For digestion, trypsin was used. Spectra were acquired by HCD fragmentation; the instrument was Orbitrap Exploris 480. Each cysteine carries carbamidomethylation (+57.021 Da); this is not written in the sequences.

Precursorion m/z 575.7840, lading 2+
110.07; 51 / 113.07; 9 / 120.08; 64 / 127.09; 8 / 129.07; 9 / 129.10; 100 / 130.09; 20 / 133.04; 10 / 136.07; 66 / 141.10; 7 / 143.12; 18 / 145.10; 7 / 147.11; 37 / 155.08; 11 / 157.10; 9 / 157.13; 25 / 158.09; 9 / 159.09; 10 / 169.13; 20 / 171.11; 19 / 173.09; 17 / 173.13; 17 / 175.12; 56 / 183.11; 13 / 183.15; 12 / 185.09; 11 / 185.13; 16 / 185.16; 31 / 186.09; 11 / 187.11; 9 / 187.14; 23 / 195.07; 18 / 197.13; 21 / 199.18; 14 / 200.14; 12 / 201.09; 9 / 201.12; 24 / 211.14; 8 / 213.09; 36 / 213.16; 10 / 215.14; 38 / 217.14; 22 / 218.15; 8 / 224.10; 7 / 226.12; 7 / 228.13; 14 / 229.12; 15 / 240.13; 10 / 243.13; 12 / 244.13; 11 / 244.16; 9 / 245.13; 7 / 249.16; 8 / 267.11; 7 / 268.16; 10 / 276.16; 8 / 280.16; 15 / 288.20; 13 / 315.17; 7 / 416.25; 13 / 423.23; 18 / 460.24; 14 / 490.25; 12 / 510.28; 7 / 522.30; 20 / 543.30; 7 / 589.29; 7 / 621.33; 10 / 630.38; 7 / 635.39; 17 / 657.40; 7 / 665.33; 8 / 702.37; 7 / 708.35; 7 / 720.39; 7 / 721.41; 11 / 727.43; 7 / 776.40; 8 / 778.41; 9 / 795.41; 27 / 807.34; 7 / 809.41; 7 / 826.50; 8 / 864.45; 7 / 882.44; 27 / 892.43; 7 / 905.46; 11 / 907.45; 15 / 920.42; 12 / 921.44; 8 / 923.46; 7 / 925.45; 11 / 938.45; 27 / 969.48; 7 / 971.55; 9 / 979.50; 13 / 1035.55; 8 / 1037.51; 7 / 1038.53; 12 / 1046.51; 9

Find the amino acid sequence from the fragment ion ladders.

The precursor at m/z 575.7840, charge 2+, has a neutral mass of 1149.553 Da.

Reading the y ions from the C-terminus, with water plus a proton (19.018) as the start:
y1 175.12: +156.10 = R
y2 276.16: +101.04 = T
y3 423.23: +147.07 = F
y4 522.30: +99.07 = V
y5 635.39: +113.09 = L/I
y6 795.41: +160.02 = C(+57.02)
y7 882.44: +87.03 = S
y8 979.50: +97.06 = P
Delta (MH+ - last y): 171.06 = tentatively G + N, order unknown

Combined: {171.06}PSCLVFTR. These steps give only the mass of each gap. Any L could be I.

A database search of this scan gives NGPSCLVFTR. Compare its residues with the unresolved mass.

NG accounts for the 171.06 gap (calc. 171.064).
Calculated mass 1149.560 Da; observed 1149.553 Da.

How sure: near certain
Peak assignments: {"immonium F": 120.08, "immonium C(cam)": 133.04, "y1-NH3": 158.09, "y1": 175.12, "y2": 276.16, "y3": 423.23, "y8 2+": 490.25, "y4": 522.30, "y5": 635.39, "y6": 795.41, "y7-H2O": 864.45, "y7": 882.44, "y8": 979.50}